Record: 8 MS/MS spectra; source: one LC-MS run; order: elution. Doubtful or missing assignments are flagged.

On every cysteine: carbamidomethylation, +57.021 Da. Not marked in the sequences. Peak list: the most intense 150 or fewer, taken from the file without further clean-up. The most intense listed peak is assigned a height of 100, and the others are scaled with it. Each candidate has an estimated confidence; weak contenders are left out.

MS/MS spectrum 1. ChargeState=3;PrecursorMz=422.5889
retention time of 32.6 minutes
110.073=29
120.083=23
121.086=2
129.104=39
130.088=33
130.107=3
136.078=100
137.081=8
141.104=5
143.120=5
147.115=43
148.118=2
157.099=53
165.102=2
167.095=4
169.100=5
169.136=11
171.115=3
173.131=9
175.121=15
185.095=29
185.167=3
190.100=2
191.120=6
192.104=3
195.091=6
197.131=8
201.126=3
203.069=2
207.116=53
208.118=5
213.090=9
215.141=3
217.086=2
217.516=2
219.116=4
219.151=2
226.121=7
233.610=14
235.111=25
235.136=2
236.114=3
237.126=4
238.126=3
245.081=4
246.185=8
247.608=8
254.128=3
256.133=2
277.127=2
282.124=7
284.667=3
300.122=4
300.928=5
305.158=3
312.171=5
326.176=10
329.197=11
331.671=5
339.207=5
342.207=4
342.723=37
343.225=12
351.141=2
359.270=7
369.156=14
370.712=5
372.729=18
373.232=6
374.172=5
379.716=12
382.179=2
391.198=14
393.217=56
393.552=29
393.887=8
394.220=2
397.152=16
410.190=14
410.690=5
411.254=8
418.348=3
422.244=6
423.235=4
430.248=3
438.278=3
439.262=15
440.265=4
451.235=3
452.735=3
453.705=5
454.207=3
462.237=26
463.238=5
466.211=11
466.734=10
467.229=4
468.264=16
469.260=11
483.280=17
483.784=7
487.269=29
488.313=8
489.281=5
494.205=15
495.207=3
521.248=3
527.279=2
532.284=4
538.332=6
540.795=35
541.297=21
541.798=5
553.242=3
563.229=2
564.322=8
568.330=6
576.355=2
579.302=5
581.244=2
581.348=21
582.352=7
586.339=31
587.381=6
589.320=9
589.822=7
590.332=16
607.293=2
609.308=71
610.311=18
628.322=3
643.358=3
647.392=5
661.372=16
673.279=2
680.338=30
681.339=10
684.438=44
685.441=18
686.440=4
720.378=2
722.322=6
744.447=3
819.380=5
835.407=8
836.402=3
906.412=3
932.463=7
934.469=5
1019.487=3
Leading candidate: KNPQIVVGTPGR, probability 0.90
Theoretical neutral mass: 1264.7252 Da
Taxon: Brochothrix thermosphacta
Peak identities:
y3^2+ 165.102
y1 175.121
y4-NH3^2+ 207.116
b2-NH3 226.121
y5-H2O^2+ 235.136
y6-H2O^2+ 284.667
y3-NH3 312.171
y3 329.197
y4 430.248
a4 440.265
b4-NH3 451.235
b4 468.264
y5-H2O 469.260
y5 487.269
b5-NH3 564.322
y6-H2O 568.330
b5 581.348
b5 M+1 582.352
y6 586.339
Probable co-eluting peptide: SPDSGHPVELVK (3+, m/z 422.23): y1 147.115, b2 185.095, y2 246.185, b3 300.122, y3 359.270, y4 488.313, y5 587.381, y6 684.438, b9 906.412, b10 1019.487

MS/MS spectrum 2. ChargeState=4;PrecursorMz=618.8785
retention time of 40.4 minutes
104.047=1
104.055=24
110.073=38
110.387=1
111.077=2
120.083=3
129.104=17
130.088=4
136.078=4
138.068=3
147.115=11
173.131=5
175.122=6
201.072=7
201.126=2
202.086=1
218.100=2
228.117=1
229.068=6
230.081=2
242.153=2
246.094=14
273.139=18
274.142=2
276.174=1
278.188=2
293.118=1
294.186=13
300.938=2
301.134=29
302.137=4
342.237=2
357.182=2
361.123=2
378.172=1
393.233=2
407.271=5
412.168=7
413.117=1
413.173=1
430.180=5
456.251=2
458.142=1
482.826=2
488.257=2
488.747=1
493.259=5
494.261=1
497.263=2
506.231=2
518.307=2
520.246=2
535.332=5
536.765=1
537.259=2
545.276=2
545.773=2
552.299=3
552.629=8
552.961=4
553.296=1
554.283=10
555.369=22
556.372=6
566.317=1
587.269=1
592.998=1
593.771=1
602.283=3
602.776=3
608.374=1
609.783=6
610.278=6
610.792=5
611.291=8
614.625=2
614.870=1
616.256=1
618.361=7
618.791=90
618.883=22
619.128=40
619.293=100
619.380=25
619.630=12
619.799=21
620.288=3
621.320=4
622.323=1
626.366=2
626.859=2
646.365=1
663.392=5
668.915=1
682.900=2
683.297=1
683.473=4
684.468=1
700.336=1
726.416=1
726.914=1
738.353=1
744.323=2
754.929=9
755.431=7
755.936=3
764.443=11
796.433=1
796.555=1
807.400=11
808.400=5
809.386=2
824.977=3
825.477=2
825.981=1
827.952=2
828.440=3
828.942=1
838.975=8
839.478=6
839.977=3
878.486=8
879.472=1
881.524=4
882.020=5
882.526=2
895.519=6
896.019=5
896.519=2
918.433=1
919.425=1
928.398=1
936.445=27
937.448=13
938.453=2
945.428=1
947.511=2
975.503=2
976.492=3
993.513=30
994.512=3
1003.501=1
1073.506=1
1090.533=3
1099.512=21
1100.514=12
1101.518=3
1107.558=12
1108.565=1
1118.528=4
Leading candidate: TRRPVIANQTGGLSGPAIKPVAIR, probability 0.90
Theoretical neutral mass: 2471.4449 Da
Taxon: Brochothrix thermosphacta
Peak identities:
y1 175.122
y5^2+ 278.188
y6^2+ 342.237
y9^2+ 482.826
y5 555.369
y5 M+1 556.372
p-NH3^4+ 614.625
b13^2+ 682.900
y6 683.473
b14^2+ 726.416
b14^2+ M+1 726.914
b15^2+ 754.929
b15^2+ M+1 755.431
b15^2+ M+2 755.936
y7 796.555
b17^2+ 838.975
b17^2+ M+1 839.478
b17^2+ M+2 839.977
b18^2+ 895.519
b18^2+ M+1 896.019
b18^2+ M+2 896.519
Probable co-eluting peptide: HYEWQGFNR (2+, m/z 618.79): b2 301.134, b3 430.180, y4 493.259, b4 616.256, y5 621.320, b5 744.323, y6 807.400, y7 936.445, y8 1099.512

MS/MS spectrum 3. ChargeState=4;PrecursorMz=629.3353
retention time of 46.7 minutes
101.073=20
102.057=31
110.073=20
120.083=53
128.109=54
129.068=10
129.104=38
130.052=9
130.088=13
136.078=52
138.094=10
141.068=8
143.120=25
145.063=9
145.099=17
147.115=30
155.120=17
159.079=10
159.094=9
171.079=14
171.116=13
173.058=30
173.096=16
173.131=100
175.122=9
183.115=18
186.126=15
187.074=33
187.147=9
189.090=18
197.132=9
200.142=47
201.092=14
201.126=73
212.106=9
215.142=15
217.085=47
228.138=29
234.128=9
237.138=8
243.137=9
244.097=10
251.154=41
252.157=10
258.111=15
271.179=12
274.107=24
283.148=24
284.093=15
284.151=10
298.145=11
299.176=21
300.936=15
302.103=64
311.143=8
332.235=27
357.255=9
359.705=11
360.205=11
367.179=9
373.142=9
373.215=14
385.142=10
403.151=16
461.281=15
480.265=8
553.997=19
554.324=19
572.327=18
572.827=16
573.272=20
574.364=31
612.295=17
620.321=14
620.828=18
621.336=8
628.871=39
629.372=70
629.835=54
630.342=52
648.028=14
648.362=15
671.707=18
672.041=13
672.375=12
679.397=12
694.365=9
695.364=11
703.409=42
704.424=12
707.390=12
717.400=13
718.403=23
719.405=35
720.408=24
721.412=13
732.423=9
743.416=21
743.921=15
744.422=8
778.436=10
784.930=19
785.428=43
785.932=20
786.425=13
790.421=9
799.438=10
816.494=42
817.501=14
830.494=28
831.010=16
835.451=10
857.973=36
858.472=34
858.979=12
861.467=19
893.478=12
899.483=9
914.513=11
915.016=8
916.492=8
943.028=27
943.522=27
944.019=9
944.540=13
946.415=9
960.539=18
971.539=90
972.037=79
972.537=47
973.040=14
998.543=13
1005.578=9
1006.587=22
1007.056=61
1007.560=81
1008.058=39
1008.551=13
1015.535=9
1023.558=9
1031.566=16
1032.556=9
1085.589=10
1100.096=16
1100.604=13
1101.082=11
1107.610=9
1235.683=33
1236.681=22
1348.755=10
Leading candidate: VTDGEAGGITQHIGAYQLELEGKK, probability 0.99
Theoretical neutral mass: 2513.2762 Da
Taxon: Brochothrix thermosphacta
Peak identities:
imm Q 101.073
imm E 102.057
imm H 110.073
y1-H2O 129.104
y1-NH3 130.088
imm Y 136.078
y1 147.115
a2 173.131
b2-H2O 183.115
b2 201.126
GGI internal 228.138
GEA internal 258.111
TDG internal 274.107
DGE-H2O internal 284.093
b3-H2O 298.145
AGGI internal 299.176
DGE internal 302.103
y3 332.235
TQH internal 367.179
DGEA internal 373.142
TDGE internal 403.151
y4 461.281
ITQH internal 480.265
y5 574.364
y18^3+ 648.028
y18^3+ M+1 648.362
y19^3+ 671.707
y19^3+ M+1 672.041
y19^3+ M+2 672.375
y6 703.409
y13^2+ 743.416
y13^2+ M+1 743.921
y13^2+ M+2 744.422
y7 816.494
y7 M+1 817.501
y15^2+ 857.973
y15^2+ M+1 858.472
y15^2+ M+2 858.979
y16^2+ 914.513
y16^2+ M+1 915.016
y17^2+ 943.028
y17^2+ M+1 943.522
y17^2+ M+2 944.019
y18^2+ 971.539
y18^2+ M+1 972.037
y18^2+ M+2 972.537
y18^2+ M+3 973.040
y19-NH3^2+ 998.543
y19^2+ 1007.056
y19^2+ M+1 1007.560
y19^2+ M+2 1008.058
y21^2+ 1100.096
y21^2+ M+1 1100.604
y9 1107.610
y11 1235.683
y11 M+1 1236.681
y12 1348.755

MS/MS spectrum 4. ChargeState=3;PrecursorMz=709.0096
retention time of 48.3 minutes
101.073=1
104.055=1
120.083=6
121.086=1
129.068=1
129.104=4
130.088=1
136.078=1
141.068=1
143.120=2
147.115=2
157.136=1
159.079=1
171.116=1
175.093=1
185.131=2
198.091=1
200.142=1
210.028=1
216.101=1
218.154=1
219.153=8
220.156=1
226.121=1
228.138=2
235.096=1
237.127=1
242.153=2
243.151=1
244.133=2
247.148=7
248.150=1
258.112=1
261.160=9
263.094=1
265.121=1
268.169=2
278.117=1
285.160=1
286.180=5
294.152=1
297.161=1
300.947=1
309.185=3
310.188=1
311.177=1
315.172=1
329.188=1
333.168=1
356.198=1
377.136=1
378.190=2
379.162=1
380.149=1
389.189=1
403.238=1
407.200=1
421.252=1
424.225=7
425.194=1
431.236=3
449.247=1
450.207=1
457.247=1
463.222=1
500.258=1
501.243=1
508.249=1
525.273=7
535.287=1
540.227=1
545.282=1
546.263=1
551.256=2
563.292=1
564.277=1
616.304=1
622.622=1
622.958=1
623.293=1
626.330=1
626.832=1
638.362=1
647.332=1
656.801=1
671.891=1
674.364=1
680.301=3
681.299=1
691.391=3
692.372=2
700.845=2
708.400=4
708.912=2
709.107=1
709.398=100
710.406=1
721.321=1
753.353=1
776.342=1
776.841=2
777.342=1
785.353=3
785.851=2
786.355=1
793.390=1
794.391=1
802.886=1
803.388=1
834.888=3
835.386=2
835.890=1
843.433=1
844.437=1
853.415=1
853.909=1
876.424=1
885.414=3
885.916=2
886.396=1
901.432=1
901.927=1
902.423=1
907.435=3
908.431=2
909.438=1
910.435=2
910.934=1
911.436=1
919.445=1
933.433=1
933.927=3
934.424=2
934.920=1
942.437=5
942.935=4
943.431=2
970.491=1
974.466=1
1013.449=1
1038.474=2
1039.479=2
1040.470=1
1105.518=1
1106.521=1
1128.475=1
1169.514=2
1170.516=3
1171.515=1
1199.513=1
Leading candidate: AGINTVQELADKSEEDMM(ox)K, probability 0.95; else AGINTVQELADKSEEDM(ox)MK, probability 0.05
Same sequence; the site is what is uncertain.
Theoretical neutral mass: 2123.9715 Da
Taxon: Brochothrix thermosphacta
Peak identities (top candidate):
a2 101.073
imm M 104.055
b2 129.068
y1-H2O 129.104
y1-NH3 130.088
y1 147.115
b3 242.153
y2 294.152
b4 356.198
y3 425.194
b5 457.247
y4 540.227
y11^2+ 656.801
y12^2+ 721.321
y13-CH4SO^2+ 753.353
y13-H2O^2+ 776.342
y13-NH3^2+ 776.841
y13-NH3^2+ M+1 777.342
y13^2+ 785.353
y13^2+ M+1 785.851
y13^2+ M+2 786.355
b15^2+ 793.390
y14-CH4SO^2+ 802.886
y14-CH4SO^2+ M+1 803.388
y14^2+ 834.888
y14^2+ M+1 835.386
y14^2+ M+2 835.890
y15-CH4SO^2+ 853.415
y15-CH4SO^2+ M+1 853.909
y15^2+ 885.414
y15^2+ M+1 885.916
b17-H2O^2+ 907.435
y16-CH4SO^2+ 910.435
y16-CH4SO^2+ M+1 910.934
y16-CH4SO^2+ M+2 911.436
y16-H2O^2+ 933.433
y16-NH3^2+ 933.927
y16-NH3^2+ M+1 934.424
y16-NH3^2+ M+2 934.920
y16^2+ 942.437
y16^2+ M+1 942.935
y16^2+ M+2 943.431
y8 1013.449
y9 1128.475
y10 1199.513

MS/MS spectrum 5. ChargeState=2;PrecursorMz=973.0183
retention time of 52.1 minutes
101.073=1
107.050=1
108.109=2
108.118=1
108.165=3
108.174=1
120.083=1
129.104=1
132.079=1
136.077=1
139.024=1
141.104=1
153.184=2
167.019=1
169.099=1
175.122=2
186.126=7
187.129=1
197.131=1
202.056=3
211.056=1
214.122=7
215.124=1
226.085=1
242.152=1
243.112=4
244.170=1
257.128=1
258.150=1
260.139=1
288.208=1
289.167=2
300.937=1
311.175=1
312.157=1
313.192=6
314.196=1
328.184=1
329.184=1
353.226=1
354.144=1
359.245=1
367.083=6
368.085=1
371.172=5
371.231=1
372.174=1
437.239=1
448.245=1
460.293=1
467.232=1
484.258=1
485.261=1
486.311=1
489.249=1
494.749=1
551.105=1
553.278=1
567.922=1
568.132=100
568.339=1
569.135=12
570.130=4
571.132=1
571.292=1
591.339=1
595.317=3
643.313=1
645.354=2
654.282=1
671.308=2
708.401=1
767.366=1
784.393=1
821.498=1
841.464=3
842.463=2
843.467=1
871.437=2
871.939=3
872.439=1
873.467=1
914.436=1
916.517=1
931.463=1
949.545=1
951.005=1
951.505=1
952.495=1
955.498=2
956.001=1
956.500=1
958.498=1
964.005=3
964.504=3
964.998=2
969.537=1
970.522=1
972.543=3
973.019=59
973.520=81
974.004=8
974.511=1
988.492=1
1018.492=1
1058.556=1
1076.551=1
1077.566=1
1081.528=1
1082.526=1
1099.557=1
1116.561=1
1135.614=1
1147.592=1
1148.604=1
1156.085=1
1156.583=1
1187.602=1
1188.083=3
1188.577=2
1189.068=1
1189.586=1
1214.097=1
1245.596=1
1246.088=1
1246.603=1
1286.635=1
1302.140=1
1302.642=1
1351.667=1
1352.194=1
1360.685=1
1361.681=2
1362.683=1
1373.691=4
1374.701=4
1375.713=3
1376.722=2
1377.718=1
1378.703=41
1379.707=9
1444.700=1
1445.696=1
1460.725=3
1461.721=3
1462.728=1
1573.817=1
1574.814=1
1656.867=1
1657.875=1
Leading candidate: GVTIIGTSLDDIDRAENR, probability 0.90
Theoretical neutral mass: 1943.9912 Da
Peak identities:
a2 129.104
y1 175.122
b3 258.150
y2 289.167
b4-H2O 353.226
b4 371.231
y4 489.249
y11-H2O^2+ 643.313
y5 645.354
y7 873.467
p-H2O^2+ 964.005
p-H2O^2+ M+1 964.504
p-H2O^2+ M+2 964.998
p^2+ 973.019
p^2+ M+1 973.520
y8 988.492
y13-NH3 1444.700
y13-NH3 M+1 1445.696
y14 1574.814
b16 1656.867
b16 M+1 1657.875
Probable co-eluting peptide: NQQISPEAEEQVMATLR (2+, m/z 972.49): b2 243.112, y2 288.208, b3 371.172, y4 460.293, b4 484.258, b5 571.292, y5 591.339, y9 1076.551, y10 1147.592, y12 1373.691, y13 1460.725, y14 1573.817

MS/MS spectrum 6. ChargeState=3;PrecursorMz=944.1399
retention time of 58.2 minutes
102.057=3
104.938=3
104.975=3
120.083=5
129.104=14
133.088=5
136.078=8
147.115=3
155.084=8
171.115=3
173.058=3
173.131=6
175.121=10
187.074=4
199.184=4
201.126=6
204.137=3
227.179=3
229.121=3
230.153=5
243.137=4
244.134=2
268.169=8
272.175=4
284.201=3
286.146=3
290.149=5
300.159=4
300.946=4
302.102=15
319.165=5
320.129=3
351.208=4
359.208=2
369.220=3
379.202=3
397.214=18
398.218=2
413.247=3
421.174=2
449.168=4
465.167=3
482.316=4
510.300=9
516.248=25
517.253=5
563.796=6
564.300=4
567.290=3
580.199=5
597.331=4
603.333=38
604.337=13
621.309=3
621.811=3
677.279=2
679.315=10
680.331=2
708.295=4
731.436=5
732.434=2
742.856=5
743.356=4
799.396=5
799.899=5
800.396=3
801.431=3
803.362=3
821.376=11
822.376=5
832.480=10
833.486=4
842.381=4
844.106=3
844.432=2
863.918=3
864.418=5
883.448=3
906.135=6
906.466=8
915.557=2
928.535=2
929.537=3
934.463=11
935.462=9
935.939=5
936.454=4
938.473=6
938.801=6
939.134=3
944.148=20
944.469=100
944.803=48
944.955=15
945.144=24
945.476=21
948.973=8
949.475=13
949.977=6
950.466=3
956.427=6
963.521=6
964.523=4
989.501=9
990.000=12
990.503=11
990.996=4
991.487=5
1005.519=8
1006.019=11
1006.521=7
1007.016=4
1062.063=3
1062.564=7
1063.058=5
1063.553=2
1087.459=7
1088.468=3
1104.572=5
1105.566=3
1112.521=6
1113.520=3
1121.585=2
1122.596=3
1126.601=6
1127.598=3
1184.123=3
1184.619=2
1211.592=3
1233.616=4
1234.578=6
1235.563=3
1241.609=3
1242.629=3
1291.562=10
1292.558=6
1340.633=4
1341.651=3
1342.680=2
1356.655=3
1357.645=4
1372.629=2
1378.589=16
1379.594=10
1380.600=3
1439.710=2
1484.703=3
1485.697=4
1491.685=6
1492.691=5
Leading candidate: DGEYDKIIGLELGADDYMTKPFSPR, probability 0.99
Theoretical neutral mass: 2829.3531 Da
Taxon: Brochothrix thermosphacta
Peak identities:
imm E 102.057
imm F 120.083
imm Y 136.078
b2 173.058
y1 175.121
y2 272.175
IIG internal 284.201
GLE internal 300.159
b3 302.102
y3 359.208
IGLE internal 413.247
b4 465.167
y9^2+ 563.796
y9^2+ M+1 564.300
b5 580.199
y5 603.333
y5 M+1 604.337
y10^2+ 621.309
y10^2+ M+1 621.811
b6 708.295
y6 731.436
y6 M+1 732.434
y13^2+ 742.856
y13^2+ M+1 743.356
y14^2+ 799.396
y14^2+ M+1 799.899
y14^2+ M+2 800.396
b7-H2O 803.362
b7 821.376
b7 M+1 822.376
y7 832.480
y7 M+1 833.486
y15^2+ 863.918
y15^2+ M+1 864.418
a8 906.466
b8 934.463
b8 M+1 935.462
y17^2+ 948.973
y17^2+ M+1 949.475
y17^2+ M+2 949.977
y8 963.521
y8 M+1 964.523
y18^2+ 1005.519
y18^2+ M+1 1006.019
y18^2+ M+2 1006.521
y18^2+ M+3 1007.016
y19^2+ 1062.063
y19^2+ M+1 1062.564
y19^2+ M+2 1063.058
y19^2+ M+3 1063.553
b10 1104.572
b10 M+1 1105.566
b11 1233.616
y10 1241.609
y11 1356.655
y13 1484.703
y13 M+1 1485.697

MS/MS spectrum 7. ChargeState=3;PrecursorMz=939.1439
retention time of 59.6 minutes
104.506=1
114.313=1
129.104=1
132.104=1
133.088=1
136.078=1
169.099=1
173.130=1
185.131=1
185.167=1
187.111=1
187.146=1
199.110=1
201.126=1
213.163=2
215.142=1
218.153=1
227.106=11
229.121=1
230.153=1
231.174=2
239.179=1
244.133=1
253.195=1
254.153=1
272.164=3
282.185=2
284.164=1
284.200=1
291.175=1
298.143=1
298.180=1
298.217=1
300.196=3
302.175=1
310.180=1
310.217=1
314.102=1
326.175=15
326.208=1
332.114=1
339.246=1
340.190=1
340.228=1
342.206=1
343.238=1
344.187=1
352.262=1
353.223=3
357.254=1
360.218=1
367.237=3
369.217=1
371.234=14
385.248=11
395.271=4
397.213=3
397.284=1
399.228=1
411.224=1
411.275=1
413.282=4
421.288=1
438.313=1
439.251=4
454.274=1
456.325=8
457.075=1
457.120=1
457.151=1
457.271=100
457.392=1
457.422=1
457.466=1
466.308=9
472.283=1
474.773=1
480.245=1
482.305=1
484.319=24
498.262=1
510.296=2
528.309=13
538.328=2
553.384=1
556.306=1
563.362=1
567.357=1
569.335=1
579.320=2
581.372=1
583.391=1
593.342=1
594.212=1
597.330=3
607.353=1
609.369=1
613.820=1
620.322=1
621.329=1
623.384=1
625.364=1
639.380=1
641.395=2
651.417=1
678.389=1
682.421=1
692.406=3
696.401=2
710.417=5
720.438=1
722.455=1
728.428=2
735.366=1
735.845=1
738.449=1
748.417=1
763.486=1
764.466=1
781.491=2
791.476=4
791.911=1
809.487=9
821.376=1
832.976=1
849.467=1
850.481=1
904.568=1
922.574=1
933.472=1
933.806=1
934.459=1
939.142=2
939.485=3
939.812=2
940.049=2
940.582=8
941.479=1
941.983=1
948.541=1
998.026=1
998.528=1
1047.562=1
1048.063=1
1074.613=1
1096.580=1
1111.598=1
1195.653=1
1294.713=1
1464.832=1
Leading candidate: DSEFDKVLGLELGADDYVTKPFSNR, probability 0.60
Peak identities:
imm Y 136.078
b3-H2O 314.102
b3 332.114
y8^2+ 474.773
y9^2+ 556.306
b5 594.212
y10^2+ 613.820
y5 620.322
y5 M+1 621.329
y13^2+ 735.366
y6 748.417
y14^2+ 791.911
b7 821.376
y7 849.467
b8 934.459
y17^2+ 941.479
y17^2+ M+1 941.983
y8 948.541
y18^2+ 998.026
y18^2+ M+1 998.528
y19^2+ 1047.562
y19^2+ M+1 1048.063
y9 1111.598

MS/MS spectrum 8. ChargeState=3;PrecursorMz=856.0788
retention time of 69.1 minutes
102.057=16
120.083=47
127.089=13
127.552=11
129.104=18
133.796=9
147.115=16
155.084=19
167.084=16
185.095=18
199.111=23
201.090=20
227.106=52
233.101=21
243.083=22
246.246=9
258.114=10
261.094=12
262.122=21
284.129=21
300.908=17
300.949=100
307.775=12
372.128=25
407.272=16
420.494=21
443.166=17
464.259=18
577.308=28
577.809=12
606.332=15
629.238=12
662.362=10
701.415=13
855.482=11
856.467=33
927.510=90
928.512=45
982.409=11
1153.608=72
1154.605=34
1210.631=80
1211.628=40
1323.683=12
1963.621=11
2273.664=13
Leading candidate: EMEAEGFTSFNLGPEPEFFLFK, probability 0.90
Theoretical neutral mass: 2565.1774 Da
Taxon: Brochothrix thermosphacta
Peak identities:
a1 102.057
imm F 120.083
GP-CO internal 127.089
y1-H2O 129.104
y1 147.115
GP internal 155.084
PE-CO internal 199.111
EA internal 201.090
PE internal 227.106
a2 233.101
b2-H2O 243.083
AEG internal 258.114
b2 261.094
FN internal 262.122
GPE internal 284.129
b3-H2O 372.128
y3 407.272
b4-H2O 443.166
y7^2+ 464.259
y9^2+ 577.308
y9^2+ M+1 577.809
b6-H2O 629.238
y11^2+ 662.362
y5 701.415
y7 927.510
y7 M+1 928.512
y9 1153.608
y9 M+1 1154.605
y10 1210.631
y10 M+1 1211.628

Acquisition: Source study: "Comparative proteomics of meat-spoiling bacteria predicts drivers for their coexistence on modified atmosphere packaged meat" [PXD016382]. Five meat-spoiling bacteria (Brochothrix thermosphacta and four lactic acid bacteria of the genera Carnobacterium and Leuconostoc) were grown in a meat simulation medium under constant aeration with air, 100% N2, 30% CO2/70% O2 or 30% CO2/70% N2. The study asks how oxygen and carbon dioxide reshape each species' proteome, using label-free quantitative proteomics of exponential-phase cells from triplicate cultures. Sample details: material: bacterial cells; medium: meat simulation medium; time: exponential growth phase. For digestion, trypsin was used. The instrument in this experiment was Q Exactive HF-X; ions were fragmented by HCD.